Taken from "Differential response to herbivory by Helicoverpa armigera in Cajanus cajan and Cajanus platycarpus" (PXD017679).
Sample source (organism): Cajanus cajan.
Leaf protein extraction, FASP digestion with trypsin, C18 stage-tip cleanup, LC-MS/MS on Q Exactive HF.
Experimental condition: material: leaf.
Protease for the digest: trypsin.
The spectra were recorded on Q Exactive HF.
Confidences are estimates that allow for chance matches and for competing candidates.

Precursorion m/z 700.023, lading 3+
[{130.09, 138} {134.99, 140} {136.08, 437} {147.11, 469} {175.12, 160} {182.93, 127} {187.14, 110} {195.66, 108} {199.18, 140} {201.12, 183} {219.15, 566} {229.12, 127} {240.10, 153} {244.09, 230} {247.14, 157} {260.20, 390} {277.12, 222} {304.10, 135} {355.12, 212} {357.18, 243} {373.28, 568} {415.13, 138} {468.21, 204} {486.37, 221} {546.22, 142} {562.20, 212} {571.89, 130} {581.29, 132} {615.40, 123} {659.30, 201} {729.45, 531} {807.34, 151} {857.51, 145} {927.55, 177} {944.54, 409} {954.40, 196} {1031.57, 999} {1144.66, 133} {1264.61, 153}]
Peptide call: VFEQDMGFLSSQNEILLK
Posterior probability: 99%
Mods: none
Molecular formula: C94H148N22O30S
Calculated mass: 2097.0452 Da
Matched intensity: 67%
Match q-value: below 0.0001
Protein: Rieske domain-containing protein (KK1_034286, A0A151RNW1)
Location: 357-374
Order taken from the database: V1-F2, E3-G7
Peak assignments:
mz,ion
130.09,y1-NH3
147.11,y1
187.14,y3++
201.12,internal LS
219.15,a2
244.09,internal QD
247.14,b2
260.20,y2
277.12,internal FE
304.10,internal DMG
357.18,internal NEI
373.28,y3
486.37,y4
615.40,y5
729.45,y6
807.34,b7
857.51,y7
944.54,y8
954.40,b8
1031.57,y9
1144.66,y10